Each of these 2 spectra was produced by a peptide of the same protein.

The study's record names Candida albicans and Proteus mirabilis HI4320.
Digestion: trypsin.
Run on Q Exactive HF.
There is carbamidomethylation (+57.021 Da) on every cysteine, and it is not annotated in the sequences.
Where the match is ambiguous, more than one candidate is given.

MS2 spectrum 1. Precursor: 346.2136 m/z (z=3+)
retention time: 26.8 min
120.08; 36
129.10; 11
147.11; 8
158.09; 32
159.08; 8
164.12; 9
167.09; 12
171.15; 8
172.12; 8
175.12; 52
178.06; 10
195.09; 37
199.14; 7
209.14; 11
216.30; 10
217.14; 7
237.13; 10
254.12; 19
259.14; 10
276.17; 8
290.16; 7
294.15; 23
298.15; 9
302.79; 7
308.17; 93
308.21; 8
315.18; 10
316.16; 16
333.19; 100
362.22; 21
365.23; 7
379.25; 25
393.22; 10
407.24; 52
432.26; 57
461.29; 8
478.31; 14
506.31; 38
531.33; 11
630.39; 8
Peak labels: 158.09 y1-NH3, 159.08 int(GT), 167.09 int(GH-CO), 171.15 int(VV-CO), 175.12 y1, 195.09 int(GH), 199.14 int(VV), 209.14 int(HV-CO), 237.13 int(HV), 259.14 y2-NH3, 276.17 y2, 290.16 b3-H2O, 294.15 int(GHV), 308.17 b3, 315.18 y3-H2O, 316.16 y3-NH3, 333.19 y3, 365.23 y7^2, 379.25 a4, 393.22 int(GHVV), 407.24 b4, 432.26 y4, 478.31 a5, 506.31 b5, 531.33 y5, 630.39 y6
First choice: LGHVVVVGTR, 99%

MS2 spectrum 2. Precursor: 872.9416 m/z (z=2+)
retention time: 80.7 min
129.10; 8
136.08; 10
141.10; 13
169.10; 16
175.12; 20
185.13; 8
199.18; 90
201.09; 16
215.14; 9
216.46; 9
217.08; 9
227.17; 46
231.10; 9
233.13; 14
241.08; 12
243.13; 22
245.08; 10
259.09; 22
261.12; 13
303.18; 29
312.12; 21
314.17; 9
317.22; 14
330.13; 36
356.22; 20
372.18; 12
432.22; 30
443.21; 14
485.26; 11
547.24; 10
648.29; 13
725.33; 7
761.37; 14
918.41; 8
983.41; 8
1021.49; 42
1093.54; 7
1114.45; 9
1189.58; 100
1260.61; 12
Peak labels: 136.08 Imm-Y, 141.10 int(AP-CO), 169.10 int(AP), 175.12 y1, 199.18 a2, 201.09 int(EA), 215.14 int(LT), 217.08 int(TD), 227.17 b2, 231.10 int(EE-CO), 233.13 int(PY-CO), 241.08 int(EE-H2O), 243.13 int(IE), 245.08 int(DE), 259.09 int(EE), 261.12 int(PY), 303.18 y2, 312.12 int(EEA-H2O), 330.13 int(EEA), 356.22 b3, 372.18 int(IEE), 432.22 y3, 443.21 int(IEEA), 485.26 b4, 547.24 y4, 648.29 y5, 761.37 y6, 1021.49 y8, 1189.58 y10, 1260.61 y11
First choice: LIEEAPAPYLTDEQR, 99%

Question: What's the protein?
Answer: Biotin carboxylase (PMI3559, B4EWF1, Proteus mirabilis).

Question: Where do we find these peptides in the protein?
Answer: LGHVVVVGTR (227-236), LIEEAPAPYLTDEQR (247-261).

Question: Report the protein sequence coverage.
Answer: A total of 25 of 581 residues (4%).